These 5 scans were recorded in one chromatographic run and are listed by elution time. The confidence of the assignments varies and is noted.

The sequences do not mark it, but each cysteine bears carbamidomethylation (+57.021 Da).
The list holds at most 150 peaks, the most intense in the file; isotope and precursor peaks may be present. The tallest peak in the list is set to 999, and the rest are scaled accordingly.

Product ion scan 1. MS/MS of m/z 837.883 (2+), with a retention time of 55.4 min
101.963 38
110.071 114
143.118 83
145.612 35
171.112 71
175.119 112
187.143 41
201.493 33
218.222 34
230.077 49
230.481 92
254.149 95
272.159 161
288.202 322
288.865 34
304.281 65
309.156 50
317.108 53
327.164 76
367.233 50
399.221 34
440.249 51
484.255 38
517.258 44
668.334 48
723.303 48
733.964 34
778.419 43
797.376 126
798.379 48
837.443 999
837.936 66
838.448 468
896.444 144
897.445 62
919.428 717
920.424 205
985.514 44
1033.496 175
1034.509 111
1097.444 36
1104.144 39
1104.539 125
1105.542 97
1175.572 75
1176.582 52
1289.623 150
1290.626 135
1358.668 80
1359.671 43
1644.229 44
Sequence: NDSPTQIPVSSDVCR
Certainty: low
Peak annotations: y1 at 175.119; b2 at 230.077; internal-PTQ-H2O at 309.156; b3 at 317.108; internal-PTQ at 327.164; internal-PTQI at 440.249; y6 at 723.303; y8 at 919.428; y8 13C at 920.424; y12 at 1358.668; y12 13C at 1359.671
Likely co-fragmented peptide: GITINAAHVEYSTAAR [z=2] - b2 at 171.112; b3 at 272.159; y6 at 668.334; b8 at 778.419; y7 at 797.376; y8 at 896.444; y9 at 1033.496; y10 at 1104.539; y11 at 1175.572; y12 at 1289.623

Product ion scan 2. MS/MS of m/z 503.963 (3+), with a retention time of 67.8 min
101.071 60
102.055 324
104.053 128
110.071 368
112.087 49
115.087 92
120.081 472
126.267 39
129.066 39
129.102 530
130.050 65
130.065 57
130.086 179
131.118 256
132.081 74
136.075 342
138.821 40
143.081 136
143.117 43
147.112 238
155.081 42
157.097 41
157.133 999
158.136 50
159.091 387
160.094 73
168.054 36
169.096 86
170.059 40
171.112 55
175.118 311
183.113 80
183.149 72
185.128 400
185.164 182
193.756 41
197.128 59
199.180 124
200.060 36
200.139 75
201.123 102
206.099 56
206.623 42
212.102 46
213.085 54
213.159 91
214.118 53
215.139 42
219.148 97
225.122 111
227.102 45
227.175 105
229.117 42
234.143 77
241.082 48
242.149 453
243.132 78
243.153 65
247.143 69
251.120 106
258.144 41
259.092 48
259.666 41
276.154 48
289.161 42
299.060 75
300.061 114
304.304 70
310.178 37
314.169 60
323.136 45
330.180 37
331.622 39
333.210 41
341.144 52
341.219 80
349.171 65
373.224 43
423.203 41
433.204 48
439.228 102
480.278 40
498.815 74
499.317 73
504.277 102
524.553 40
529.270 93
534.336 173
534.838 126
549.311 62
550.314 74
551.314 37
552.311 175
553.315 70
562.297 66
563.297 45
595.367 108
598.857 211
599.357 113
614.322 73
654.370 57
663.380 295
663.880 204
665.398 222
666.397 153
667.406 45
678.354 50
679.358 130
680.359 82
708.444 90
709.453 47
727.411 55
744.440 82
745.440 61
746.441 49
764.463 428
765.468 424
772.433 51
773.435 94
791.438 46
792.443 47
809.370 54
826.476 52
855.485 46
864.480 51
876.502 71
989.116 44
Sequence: ALEEAGTILLRAPR
Certainty: fairly high
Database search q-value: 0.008
Peak annotations: immonium E at 102.055; immonium R-NH3 at 112.087; a2 at 157.133; a2 13C at 158.136; y1 at 175.118; b2 at 185.128; b3 at 314.169; y13 3+ at 480.278; y9 2+ at 498.815; y9 2+ 13C at 499.317; y10 2+ at 534.336; y10 2+ 13C at 534.838; y5-NH3 at 595.367; y11 2+ at 598.857; y11 2+ 13C at 599.357; y12-H2O 2+ at 654.370; y12 2+ at 663.380; y12 2+ 13C at 663.880; y6-NH3 at 708.444; y6-NH3 13C at 709.453

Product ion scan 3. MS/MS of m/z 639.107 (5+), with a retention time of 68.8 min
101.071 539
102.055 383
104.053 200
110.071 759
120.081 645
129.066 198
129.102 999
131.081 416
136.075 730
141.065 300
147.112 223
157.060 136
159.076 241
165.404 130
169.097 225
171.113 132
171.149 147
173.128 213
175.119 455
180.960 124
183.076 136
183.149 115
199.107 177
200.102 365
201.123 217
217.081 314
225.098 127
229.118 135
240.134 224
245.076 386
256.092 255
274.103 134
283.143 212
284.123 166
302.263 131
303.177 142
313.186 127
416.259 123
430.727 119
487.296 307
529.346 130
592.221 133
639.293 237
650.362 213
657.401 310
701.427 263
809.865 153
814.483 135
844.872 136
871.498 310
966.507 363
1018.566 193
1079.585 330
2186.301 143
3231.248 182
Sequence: ASDPAAYVSHLPVHQDGSCNGLQHYAALGR
Certainty: low
Peak annotations: immonium Q at 101.071; immonium H at 110.071; a2 at 131.081; immonium Y at 136.075; b2-H2O at 141.065; b2 at 159.076; y1 at 175.119; internal-PAA at 240.134; b3-H2O at 256.092; b3 at 274.103; internal-DPA at 284.123; internal-AALG at 313.186; y4 at 416.259; y5 at 487.296; y6 at 650.362; y15 2+ at 809.865

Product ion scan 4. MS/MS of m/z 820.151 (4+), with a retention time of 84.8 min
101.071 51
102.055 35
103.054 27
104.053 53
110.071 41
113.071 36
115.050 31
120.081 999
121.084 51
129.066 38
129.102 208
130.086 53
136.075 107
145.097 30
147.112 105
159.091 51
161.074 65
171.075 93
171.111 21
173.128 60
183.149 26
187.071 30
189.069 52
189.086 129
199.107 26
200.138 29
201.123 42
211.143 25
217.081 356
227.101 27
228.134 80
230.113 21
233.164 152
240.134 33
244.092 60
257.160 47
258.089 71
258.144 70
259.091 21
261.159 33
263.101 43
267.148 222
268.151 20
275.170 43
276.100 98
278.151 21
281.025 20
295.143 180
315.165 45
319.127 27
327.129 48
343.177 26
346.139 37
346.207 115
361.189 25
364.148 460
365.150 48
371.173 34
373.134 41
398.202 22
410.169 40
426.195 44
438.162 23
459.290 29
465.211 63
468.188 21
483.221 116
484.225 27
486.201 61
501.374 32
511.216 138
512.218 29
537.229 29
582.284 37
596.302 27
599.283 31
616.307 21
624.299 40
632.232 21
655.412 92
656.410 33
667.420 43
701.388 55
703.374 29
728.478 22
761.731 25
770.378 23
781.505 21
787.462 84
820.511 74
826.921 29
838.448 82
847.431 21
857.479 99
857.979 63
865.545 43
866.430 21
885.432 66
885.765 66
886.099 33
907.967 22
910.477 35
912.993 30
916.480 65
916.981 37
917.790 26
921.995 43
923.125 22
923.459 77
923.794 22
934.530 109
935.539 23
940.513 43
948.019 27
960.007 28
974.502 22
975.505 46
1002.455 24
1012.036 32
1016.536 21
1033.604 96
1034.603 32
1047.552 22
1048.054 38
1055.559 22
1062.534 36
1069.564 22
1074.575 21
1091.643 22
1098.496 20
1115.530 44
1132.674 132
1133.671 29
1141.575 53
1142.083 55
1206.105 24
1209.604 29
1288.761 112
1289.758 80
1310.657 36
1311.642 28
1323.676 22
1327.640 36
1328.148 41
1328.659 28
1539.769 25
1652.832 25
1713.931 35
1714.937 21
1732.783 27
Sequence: TDFFIGGEEGMAEKLITQTFSHHNQLAQK
Certainty: high
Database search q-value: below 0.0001
Peak annotations: immonium Q at 101.071; immonium E at 102.055; immonium M at 104.053; immonium H at 110.071; internal-GG at 115.050; immonium F at 120.081; immonium F 13C at 121.084; y1-H2O at 129.102; y1-NH3 at 130.086; y1 at 147.112; internal-IG at 171.111; internal-GE at 187.071; a2 at 189.086; b2 at 217.081; internal-IGG at 228.134; internal-TQ at 230.113; internal-FI-CO at 233.164; internal-GGE at 244.092; y2-H2O at 257.160; y2-NH3 at 258.144; internal-EE at 259.091; internal-FI at 261.159; internal-DF at 263.101; internal-FF-CO at 267.148; internal-FF-CO 13C at 268.151; y2 at 275.170; internal-FF at 295.143; b3-H2O at 346.139; y3 at 346.207; b3 at 364.148; b3 13C at 365.150; internal-GGEE at 373.134; internal-DFF at 410.169; y4 at 459.290; a4 at 483.221; a4 13C at 484.225; b4 at 511.216; b4 13C at 512.218; y10-H2O 2+ at 596.302; b5 at 624.299; y6 at 701.388; y13 2+ at 770.378; y14 2+ at 826.921; y7 at 838.448; y23 3+ at 866.430; y24 3+ at 885.432; y24 3+ 13C at 885.765; y24 3+ 13C2 at 886.099; y25 3+ at 923.125; y8 at 975.505; y17 2+ at 1012.036; y18 2+ at 1047.552; y18 2+ 13C at 1048.054; y9 at 1062.534; y20 2+ at 1141.575; y20 2+ 13C at 1142.083; y21 2+ at 1206.105; y10 at 1209.604; y11 at 1310.657; y24 2+ at 1327.640; y24 2+ 13C at 1328.148; y24 2+ 13C2 at 1328.659; y13 at 1539.769; y14 at 1652.832
Likely co-fragmented peptide: GMSLNLEPDNVGVVVFGNDKLIK [z=3] - b2 at 189.069; b3 at 276.100; y4 at 501.374; b6 at 616.307; y7 at 787.462; y8 at 934.530; y9 at 1033.604; y12 at 1288.761

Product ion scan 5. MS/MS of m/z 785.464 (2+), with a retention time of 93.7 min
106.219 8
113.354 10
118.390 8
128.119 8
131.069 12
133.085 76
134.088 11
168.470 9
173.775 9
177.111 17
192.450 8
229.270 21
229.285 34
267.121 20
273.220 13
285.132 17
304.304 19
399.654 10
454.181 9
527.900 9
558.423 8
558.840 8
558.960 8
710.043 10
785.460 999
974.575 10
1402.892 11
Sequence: IGQLPSELGSLSKLK
Certainty: low
Peak annotations: precursor 2+ at 785.460; y9 at 974.575

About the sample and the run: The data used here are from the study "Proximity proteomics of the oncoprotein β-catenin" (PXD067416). In terms of species, the sample is from Homo sapiens. The sample: strain: HEK293T; material: cells, streptavidin pull-down of biotinylated proteins; treatment: biotin; dose: 500 µM biotin; time: 3 h biotin labelling; medium: DMEM with 10% fetal bovine serum. The peptides come from proteins digested with trypsin. MS2 spectra: HCD, acquired on LTQ Orbitrap Velos.